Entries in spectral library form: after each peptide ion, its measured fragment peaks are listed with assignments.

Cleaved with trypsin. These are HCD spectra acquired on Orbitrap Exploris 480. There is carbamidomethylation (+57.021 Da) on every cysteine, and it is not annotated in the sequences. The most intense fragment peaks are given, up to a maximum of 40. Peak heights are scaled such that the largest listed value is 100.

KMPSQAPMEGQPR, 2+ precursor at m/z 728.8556
101.07 <4> [imm(Q)]
101.11 <3> [a1+]
104.05 <4> [imm(M)]
129.10 <69>
133.07 <4>
167.12 <3>
185.09 <5> [int. PS]
215.12 <6>
225.11 <5>
242.13 <3> [b2-H2O+]
255.15 <3> [y2-NH3+]
260.14 <13> [b2+]
272.17 <7> [y2+]
295.14 <10> [int. PSQ-H2O]
313.15 <15> [int. PSQ]
356.19 <3>
384.19 <24> [int. PSQA]
407.70 <5> [y7++]
457.25 <9> [y4+]
498.24 <3> [y9-H2O++]
507.24 <3> [y9++]
515.23 <3>
586.29 <3> [y5+]
590.28 <4> [y11-H2O++]
590.78 <7> [y11-NH3++]
599.29 <100> [y11++]
626.30 <3> [b6-NH3+]
643.32 <6> [b6+]
664.81 <21> [y12++]
696.83 <3>
717.33 <3> [y6+]
719.85 <6> [precursor-H2O++]
720.34 <8> [precursor-NH3++]
814.39 <88> [y7+]
885.42 <34> [y8+]
1013.48 <11> [y9+]
1100.51 <18> [y10+]
1197.57 <88> [y11+]
1199.54 <3>
1328.61 <10> [y12+]
Reliability: confident